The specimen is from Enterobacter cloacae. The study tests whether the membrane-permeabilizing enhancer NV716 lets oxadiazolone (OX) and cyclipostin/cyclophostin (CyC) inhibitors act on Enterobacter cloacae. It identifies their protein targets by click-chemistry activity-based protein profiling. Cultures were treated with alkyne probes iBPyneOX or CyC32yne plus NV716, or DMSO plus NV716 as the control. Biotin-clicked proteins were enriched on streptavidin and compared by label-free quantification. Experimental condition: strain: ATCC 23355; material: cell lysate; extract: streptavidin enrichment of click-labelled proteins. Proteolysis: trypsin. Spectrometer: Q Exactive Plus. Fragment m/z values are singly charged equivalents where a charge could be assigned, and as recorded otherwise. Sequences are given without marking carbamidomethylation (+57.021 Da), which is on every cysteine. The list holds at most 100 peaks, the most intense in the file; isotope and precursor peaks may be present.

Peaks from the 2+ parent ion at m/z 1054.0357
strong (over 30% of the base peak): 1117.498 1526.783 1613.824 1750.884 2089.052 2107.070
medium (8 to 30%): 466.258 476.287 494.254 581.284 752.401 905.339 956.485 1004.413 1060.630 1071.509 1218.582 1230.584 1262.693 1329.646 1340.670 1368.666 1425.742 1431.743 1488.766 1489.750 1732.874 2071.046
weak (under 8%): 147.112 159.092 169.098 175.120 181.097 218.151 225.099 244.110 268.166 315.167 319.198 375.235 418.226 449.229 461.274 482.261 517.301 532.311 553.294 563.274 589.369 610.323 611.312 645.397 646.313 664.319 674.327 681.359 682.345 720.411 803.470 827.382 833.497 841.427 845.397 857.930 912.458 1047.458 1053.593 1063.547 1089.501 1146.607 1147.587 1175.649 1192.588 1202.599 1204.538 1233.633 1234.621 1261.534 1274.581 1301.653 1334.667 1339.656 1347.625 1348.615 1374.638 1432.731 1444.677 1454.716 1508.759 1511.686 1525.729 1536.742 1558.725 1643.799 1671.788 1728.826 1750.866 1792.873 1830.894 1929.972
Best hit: WGIHSTYSDNLLMLTLSR (99%)
Calculated monoisotopic mass: 2106.0568 Da
Matched intensity: 47%
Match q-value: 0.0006
Measured neutral mass: 2106.057 Da
Order not shown by the fragments: W1-G2, N10-L11, L16-S17
Fragment matches: 2107.070 = prec | 1613.824 = y(14) | 1750.884 = y(15) | 1526.783 = y(13) | 1425.742 = y(12) | 1262.693 = y(11) | 1732.874 = y(15)-H2O | 494.254 = b(4) | 1060.630 = y(9) | 466.258 = a(4) | 476.287 = y(4) | 581.284 = b(5) | 720.411 = y(6) | 1175.649 = y(10) | 244.110 = b(2) | 175.120 = y(1) | 589.369 = y(5) | 833.497 = y(7) | 664.319 = b(6)-H2O | 553.294 = a(5) | 845.397 = b(7) | 682.345 = b(6) | 159.092 = immonium W | 1274.581 = b(11) | 827.382 = b(7)-H2O | 857.930 = b(15)-H2O^2 | 375.235 = y(3) | 1047.458 = b(9) | 563.274 = b(5)-H2O | 1508.759 = y(13)-H2O